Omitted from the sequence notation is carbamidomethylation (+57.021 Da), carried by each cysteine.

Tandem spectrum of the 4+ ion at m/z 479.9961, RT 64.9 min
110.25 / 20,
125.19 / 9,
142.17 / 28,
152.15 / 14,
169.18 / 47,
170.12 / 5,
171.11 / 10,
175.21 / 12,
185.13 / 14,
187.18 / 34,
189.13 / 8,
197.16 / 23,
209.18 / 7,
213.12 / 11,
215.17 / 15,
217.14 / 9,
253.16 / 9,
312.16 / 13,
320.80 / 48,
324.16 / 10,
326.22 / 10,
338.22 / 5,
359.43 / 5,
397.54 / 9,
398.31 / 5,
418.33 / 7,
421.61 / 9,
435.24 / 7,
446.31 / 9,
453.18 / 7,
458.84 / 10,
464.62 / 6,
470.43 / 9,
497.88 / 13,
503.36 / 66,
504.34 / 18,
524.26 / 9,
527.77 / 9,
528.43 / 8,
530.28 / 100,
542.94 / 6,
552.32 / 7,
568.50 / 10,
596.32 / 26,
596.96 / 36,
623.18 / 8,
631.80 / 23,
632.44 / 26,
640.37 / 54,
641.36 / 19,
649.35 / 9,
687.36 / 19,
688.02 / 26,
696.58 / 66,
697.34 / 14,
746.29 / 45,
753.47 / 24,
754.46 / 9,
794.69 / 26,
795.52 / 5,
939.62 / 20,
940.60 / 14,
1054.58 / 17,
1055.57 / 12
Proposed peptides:
1. LTDPVEAHDWLHGSLAR (confidence 0.99)
Calculated mass: 1915.9541 Da | Precursor error: +0.6 ppm | Bond coverage: 14 of 16 | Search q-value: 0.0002
Identified fragments:
| m/z | ion |
|---|---|
| 110.25 | immonium H |
| 175.21 | y1 |
| 187.18 | a2 |
| 197.16 | b2-18 |
| 215.17 | b2 |
| 312.16 | b3-18 |
| 320.80 | y6(2+) |
| 359.43 | y3 |
| 421.61 | y11(3+) |
| 446.31 | y4 |
| 464.62 | y12(3+) |
| 470.43 | y8(2+) |
| 497.88 | y13(3+) |
| 503.36 | y5 |
| 504.34 | y5 M+1 |
| 527.77 | y9(2+) |
| 530.28 | y14(3+) |
| 568.50 | y15(3+) |
| 596.32 | y10(2+) |
| 631.80 | y11(2+) |
| 640.37 | y6 |
| 641.36 | y6 M+1 |
| 687.36 | y12-18(2+) |
| 696.58 | y12(2+) |
| 746.29 | y13(2+) |
| 753.47 | y7 |
| 754.46 | y7 M+1 |
| 794.69 | y14(2+) |
| 939.62 | y8 |
| 940.60 | y8 M+1 |
| 1054.58 | y9 |
| 1055.57 | y9 M+1 |

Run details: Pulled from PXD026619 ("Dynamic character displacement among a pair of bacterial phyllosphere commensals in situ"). Species in the dataset: Rhizobium sp. Leaf68 and Sphingomonas sp. Leaf257. Enzyme used for proteolysis: trypsin. Instrument: Orbitrap Fusion (fragmentation by HCD). Fragment m/z values are accurate only to about 0.5.